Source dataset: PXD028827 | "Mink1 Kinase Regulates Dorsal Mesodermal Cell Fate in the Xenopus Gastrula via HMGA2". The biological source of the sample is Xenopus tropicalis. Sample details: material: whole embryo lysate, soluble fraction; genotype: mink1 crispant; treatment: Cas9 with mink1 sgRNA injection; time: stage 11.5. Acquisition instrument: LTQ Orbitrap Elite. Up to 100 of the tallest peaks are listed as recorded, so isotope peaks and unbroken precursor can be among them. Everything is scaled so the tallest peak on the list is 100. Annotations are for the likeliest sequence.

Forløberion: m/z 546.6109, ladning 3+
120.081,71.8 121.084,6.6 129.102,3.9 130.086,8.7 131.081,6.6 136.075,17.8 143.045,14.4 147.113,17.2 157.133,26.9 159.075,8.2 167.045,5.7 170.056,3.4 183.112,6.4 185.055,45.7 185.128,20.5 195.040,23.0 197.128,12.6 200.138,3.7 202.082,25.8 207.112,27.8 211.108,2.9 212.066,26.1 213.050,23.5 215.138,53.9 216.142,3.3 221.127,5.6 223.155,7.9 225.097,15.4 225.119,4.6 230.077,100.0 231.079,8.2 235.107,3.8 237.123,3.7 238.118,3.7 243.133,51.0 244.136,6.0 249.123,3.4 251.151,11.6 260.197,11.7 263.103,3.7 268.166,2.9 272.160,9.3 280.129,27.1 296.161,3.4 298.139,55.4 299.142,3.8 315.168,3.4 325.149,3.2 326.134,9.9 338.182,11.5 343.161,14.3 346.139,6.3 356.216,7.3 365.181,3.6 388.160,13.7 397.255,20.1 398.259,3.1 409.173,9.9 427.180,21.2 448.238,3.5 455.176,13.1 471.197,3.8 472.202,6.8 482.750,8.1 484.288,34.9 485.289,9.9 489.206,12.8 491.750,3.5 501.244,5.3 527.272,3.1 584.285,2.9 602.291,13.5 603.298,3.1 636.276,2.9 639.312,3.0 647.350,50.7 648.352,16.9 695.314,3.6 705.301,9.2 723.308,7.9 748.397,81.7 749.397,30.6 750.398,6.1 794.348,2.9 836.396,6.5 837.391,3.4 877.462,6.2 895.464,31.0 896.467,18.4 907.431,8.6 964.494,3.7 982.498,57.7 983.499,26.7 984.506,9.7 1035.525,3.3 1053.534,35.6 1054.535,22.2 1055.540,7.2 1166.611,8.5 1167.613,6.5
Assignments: 147.113 [y1]; 260.197 [y2]; 397.255 [y3]; 484.288 [y4]; 647.350 [y5]; 748.397 [y6]; 895.464 [y7]; 448.238 [y7²⁺]; 982.498 [y8]; 491.750 [y8²⁺]; 1053.534 [y9]; 527.272 [y9²⁺]; 1166.611 [y10]; 230.077 [b2]; 343.161 [b3]; 472.202 [b4]; 129.102 [y1-H2O]; 130.086 [y1-NH3]; 877.462 [y7-H2O]; 964.494 [y8-H2O]; 482.750 [y8-H2O²⁺]; 1035.525 [y9-H2O]; 212.066 [b2-H2O]; 213.050 [b2-NH3]; 325.149 [b3-H2O]; 326.134 [b3-NH3]; 455.176 [b4-NH3]; 202.082 [a2]; 315.168 [a3]; 131.081 [internal-AS-CO]; 157.133 [internal-LA-CO]; 159.075 [internal-AS]; 185.128 [internal-LA]; 207.112 [internal-SF-CO]; 215.138 [internal-LQ[+0.9840]-CO]; 221.127 [internal-FT-CO]; 223.155 [internal-HI-CO]; 225.097 [internal-SH]; 235.107 [internal-SF]; 243.133 [internal-LQ[+0.9840]]; 249.123 [internal-FT]; 251.151 [internal-HI]; 272.160 [internal-LAS]; 338.182 [internal-SHI]; 356.216 [internal-LQ[+0.9840]L]; 388.160 [internal-YSH]; 489.206 [internal-TYSH]; 501.244 [internal-YSHI]; 120.081 [imm F]; 136.075 [imm Y]; 121.084 [imm F iso1]; 216.142 [internal-LQ[+0.9840]-CO iso1]; 231.079 [b2 iso1]; 244.136 [internal-LQ[+0.9840] iso1]; 398.259 [y3 iso1]; 485.289 [y4 iso1]; 648.352 [y5 iso1]; 749.397 [y6 iso1]; 750.398 [y6 iso2]; 896.467 [y7 iso1]; 983.499 [y8 iso1]; 984.506 [y8 iso2]; 1054.535 [y9 iso1]; 1055.540 [y9 iso2]; 1167.613 [y10 iso1]
Possible identities:
#1 DNLQ[+0.9840]LASFTYSHIK (99%)
PTMs: deamidation on Q4; Molecular formula: C74H112N18O24; Theoretical neutral mass: 1636.8097 Da; Error: +0.7 ppm; Matched intensity: 78%; Backbone bonds with an ion: 12 of 13; Precursor neutral mass: 1636.811 Da; Order taken from the database: D1-N2